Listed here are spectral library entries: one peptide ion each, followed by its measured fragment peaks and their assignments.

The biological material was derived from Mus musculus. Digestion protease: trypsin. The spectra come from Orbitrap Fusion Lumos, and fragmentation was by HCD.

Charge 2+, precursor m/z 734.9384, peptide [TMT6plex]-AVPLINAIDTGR
120.081 <61>
133.043 <23>
136.076 <35>
158.092 <53> = y1-NH3
159.092 <29>
173.150 <27>
175.119 <150> = y1
178.201 <173>
183.149 <81> = internal PL-CO
186.153 <26>
188.160 <21>
198.087 <19>
211.144 <92> = internal PL
212.103 <34>
215.114 <30> = y2-NH3
228.134 <37> = internal IN
230.170 <386> = intact tag
232.140 <26> = y2
248.181 <31>
253.166 <37>
273.213 <233> = a1
289.162 <38>
299.171 <46> = internal INA
301.207 <692> = b1
310.213 <19> = internal VPL
315.178 <19> = y3-H2O
316.162 <37> = y3-NH3
324.228 <53> = internal PLI
325.187 <22>
333.188 <565> = y3
362.252 <20>
372.281 <224> = a2
376.276 <156>
376.717 <42>
384.188 <34>
390.714 <25>
399.272 <19>
400.276 <491> = b2
401.214 <28>
412.165 <21>
431.189 <43> = y4-NH3
438.271 <39> = internal PLIN
448.215 <59> = y4
454.792 <27>
460.736 <19>
469.239 <46>
469.740 <54>
472.251 <39>
473.329 <75>
489.359 <34>
492.282 <19>
497.330 <22> = b3
509.308 <82> = internal PLINA
543.288 <43> = y5-H2O
561.298 <24> = y5
582.418 <46> = a4
610.413 <292> = b4
622.392 <26> = internal PLINAI
632.336 <52> = y6
643.361 <80>
688.370 <34>
695.503 <39> = a5
716.467 <25>
723.497 <139> = b5
729.351 <46> = y7-NH3
737.420 <28>
746.379 <82> = y7
760.515 <18>
761.516 <24>
770.414 <42>
780.509 <24>
808.504 <86>
837.399 <21>
837.540 <73> = b6
859.464 <88> = y8
867.467 <140>
893.594 <36>
908.576 <107> = b7
954.499 <85>
972.548 <76> = y9
987.521 <24>
1025.574 <19>
1035.632 <28>
1051.588 <32> = y10-H2O
1052.574 <48> = y10-NH3
1069.599 <1000> = y10
1108.683 <31>
1118.667 <40> = b9-H2O
1136.685 <93> = b9
1168.667 <164> = y11
1221.768 <32>
1239.705 <133>
1282.667 <21>
1293.722 <25>
1296.728 <34>
1308.795 <37>
1310.741 <115>
1311.740 <265>
1313.751 <238>
1314.748 <269>
Probability correct: 99%

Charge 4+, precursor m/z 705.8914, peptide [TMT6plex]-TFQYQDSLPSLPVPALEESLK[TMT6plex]
120.081 <25> = imm F
136.076 <312> = imm Y
141.102 <70> = internal PA-CO
157.097 <42> = internal PS-CO
167.082 <170> = internal PS-H2O
169.097 <183> = internal PA
169.134 <137> = internal PV-CO
173.128 <48>
178.201 <93>
181.097 <36>
185.092 <102> = internal PS
197.128 <82> = internal PV
203.066 <24> = internal DS
209.165 <54>
211.144 <33> = internal LP
215.139 <24> = internal LE-CO
227.066 <32>
230.170 <177> = intact tag
243.134 <50> = internal LE
244.093 <49> = internal QD
247.108 <31>
257.168 <28>
270.181 <25>
280.166 <225> = internal SLP-H2O
282.181 <101> = internal PAL
292.129 <95> = internal QY
296.088 <43>
298.176 <124> = internal SLP
303.676 <57>
313.114 <66>
331.218 <89> = b1
362.697 <51>
365.218 <70> = internal PVPA
367.234 <26>
376.276 <716> = y1
377.218 <24>
379.234 <28>
381.214 <24>
383.229 <26>
385.208 <43> = internal SLPS
395.229 <103> = internal PSLP
404.237 <111>
407.156 <60> = internal YQD
411.224 <124> = internal PALE
432.232 <77>
459.151 <34>
466.303 <59>
476.287 <51>
477.324 <32>
478.287 <217> = b2
489.360 <288> = y2
494.298 <120> = internal PSLPV
495.312 <66>
503.269 <46>
506.751 <35>
540.267 <60> = internal PALEE
549.324 <25> = y8-H2O++
550.267 <40>
558.330 <149> = y8++
558.382 <24> = y3-H2O
572.290 <64>
576.392 <544> = y3
578.350 <106> = a3
581.408 <34>
590.302 <24>
605.343 <29>
606.345 <1000> = b3
627.299 <30> = internal PALEES
662.388 <69>
675.424 <265>
687.424 <74> = y4-H2O
724.388 <31>
741.413 <100> = a4
752.382 <50> = b4-NH3
769.408 <499> = b4
775.472 <29>
786.436 <32>
816.467 <73> = y5-H2O
822.492 <57>
834.477 <324> = y5
869.472 <43> = a5
897.467 <177> = b5
909.523 <60>
947.561 <156> = y6
980.561 <93>
995.469 <26> = b6-NH3
1012.493 <363> = b6
1018.597 <97> = y7
1071.531 <68> = a7
1081.515 <479> = b7-H2O
1097.640 <48> = y8-H2O
1099.525 <437> = b7
1115.650 <610> = y8
1167.599 <24>
1184.614 <97> = a8
1194.599 <86> = b8-H2O
1212.609 <231> = b8
1214.720 <42> = y9
1311.772 <130> = y10
1378.684 <26> = b10-H2O
Probability correct: 99%

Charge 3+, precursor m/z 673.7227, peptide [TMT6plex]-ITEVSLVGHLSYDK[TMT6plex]
120.080 <159>
136.075 <251> = imm Y
156.076 <329>
167.092 <144>
173.128 <70>
175.118 <134>
178.197 <145>
178.204 <1000>
195.087 <119>
201.123 <45>
212.102 <45>
213.097 <137>
217.081 <57>
223.154 <93>
229.166 <50>
230.169 <778> = intact tag
248.180 <102>
251.149 <85>
271.175 <47>
288.202 <269>
294.156 <44> = internal VGH
300.129 <122>
308.170 <49> = internal GHL
315.258 <61> = a1
329.238 <64>
343.253 <116> = b1
345.196 <354>
376.259 <50>
376.274 <939> = y1
403.196 <45>
416.270 <45>
430.285 <96>
433.296 <58>
442.154 <53>
458.280 <170>
475.343 <56>
477.322 <302>
487.307 <49>
489.358 <64>
491.301 <143> = y2
503.283 <107>
505.316 <48>
515.301 <57>
515.338 <133>
531.333 <43>
533.315 <87>
547.312 <176>
548.358 <229>
557.265 <83>
557.319 <47>
559.327 <213>
569.342 <73>
573.343 <248> = b3
575.337 <55>
576.389 <51>
581.823 <191>
583.343 <65> = b9++
590.827 <279>
601.384 <56>
602.369 <197>
611.341 <43>
614.405 <230>
619.395 <133>
620.260 <45>
624.367 <100>
630.325 <55>
638.360 <98>
647.369 <160>
654.364 <157> = y3
656.341 <119>
666.345 <286>
682.888 <254>
727.371 <48>
727.489 <90>
734.421 <98>
741.355 <45>
741.394 <632> = y4
741.434 <128> = b5-H2O
759.402 <44>
759.442 <466> = b5
795.441 <60>
801.412 <99>
829.407 <504>
840.450 <52>
844.524 <95> = a6
854.478 <240> = y5
872.524 <309> = b6
873.527 <312> = b6 13C
933.515 <90>
942.491 <168>
950.498 <61>
956.556 <353>
971.592 <224> = b7
972.595 <235> = b7 13C
999.510 <129>
1028.613 <452> = b8
1029.617 <482> = b8 13C
1048.557 <144> = y7
1070.550 <81>
1207.625 <78>
Probability correct: 99%

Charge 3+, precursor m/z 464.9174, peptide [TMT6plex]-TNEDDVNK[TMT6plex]
136.076 <41>
138.055 <62>
145.097 <25>
152.071 <19>
155.081 <45>
157.126 <58>
169.097 <19>
173.092 <34>
173.150 <47>
175.119 <24>
175.156 <19>
176.160 <25>
178.202 <403>
185.129 <21>
185.165 <100>
187.071 <57>
187.108 <61> = internal DV-CO
193.142 <68>
199.072 <21>
201.087 <22>
212.103 <29>
213.160 <32>
215.103 <31> = internal DV
216.145 <58>
217.082 <29>
219.080 <28>
227.066 <28>
230.170 <555> = intact tag
242.142 <50>
244.092 <31> = internal NE
248.181 <23>
257.171 <44>
284.125 <19>
303.223 <30> = a1
304.648 <61>
305.698 <26>
313.208 <20>
313.244 <46>
330.271 <29>
331.218 <113> = b1
340.166 <33>
355.069 <19>
362.027 <25>
365.719 <27>
369.261 <36>
376.276 <1000> = y1
386.260 <34>
402.691 <34>
411.206 <19>
417.266 <44> = a2
424.148 <21>
432.238 <30>
445.261 <314> = b2
446.245 <34>
447.313 <108>
450.077 <22>
456.206 <19>
472.308 <21> = y2-H2O
473.292 <171> = y2-NH3
477.323 <23>
481.772 <35>
490.319 <808> = y2
501.287 <65>
504.334 <201>
504.370 <80>
513.334 <25>
546.309 <92> = a3
546.339 <28>
555.290 <24>
557.096 <21>
557.276 <25> = b3-NH3
558.809 <60>
574.303 <206> = b3
577.102 <26>
589.388 <91> = y3
590.537 <19>
590.807 <27>
595.357 <26>
610.388 <33>
615.365 <30>
619.398 <52>
633.378 <31>
671.320 <37> = b4-H2O
672.300 <21> = b4-NH3
688.138 <21>
689.331 <273> = b4
704.414 <55> = y4
706.148 <20>
732.373 <132>
748.439 <60>
759.176 <21>
786.346 <112> = b5-H2O
787.330 <29> = b5-NH3
804.357 <986> = b5
863.466 <130>
884.106 <19>
962.534 <46>
1218.626 <19>
1243.937 <19>
1289.776 <20>
Probability correct: 99%